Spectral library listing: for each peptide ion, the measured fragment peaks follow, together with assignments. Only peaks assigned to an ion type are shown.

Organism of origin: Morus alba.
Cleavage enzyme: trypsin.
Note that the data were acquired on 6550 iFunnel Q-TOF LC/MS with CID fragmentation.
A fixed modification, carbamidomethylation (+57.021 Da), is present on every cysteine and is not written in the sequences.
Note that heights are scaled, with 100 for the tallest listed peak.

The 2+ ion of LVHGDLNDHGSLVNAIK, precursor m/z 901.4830
110.070	80	H immonium
242.185	23	y2-H2O
332.204	30	b3-H2O
350.222	54	b3
398.240	29	internal LVNA
504.254	81	b5-H2O
522.263	41	b5
544.343	33	y5
573.270	45	b11(2+)
657.424	27	y6
795.395	100	y15(2+)
828.426	60	b16(2+)
844.927	41	y16(2+)
892.480	45	precursor-H2O(2+)
938.541	31	y9
1452.737	65	y14
Match confidence: 0.99

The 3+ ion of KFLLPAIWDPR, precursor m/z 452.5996
70.064	44	P immonium
84.081	10	K-NH3 immonium
86.096	100	L/I immonium
87.098	11	L/I immonium isotope
120.078	7	F immonium
159.089	17	W immonium
169.097	8	internal PA
272.170	97	y2
278.626	14	y4-NH3(2+)
287.140	8	y4(2+)
300.168	11	internal IW
300.198	15	b5(2+)
387.194	11	y3
389.249	7	b3
502.342	22	b4
573.276	38	y4
670.429	54	b6
686.359	10	y5
757.389	14	y6
783.509	14	b7
Match confidence: 0.99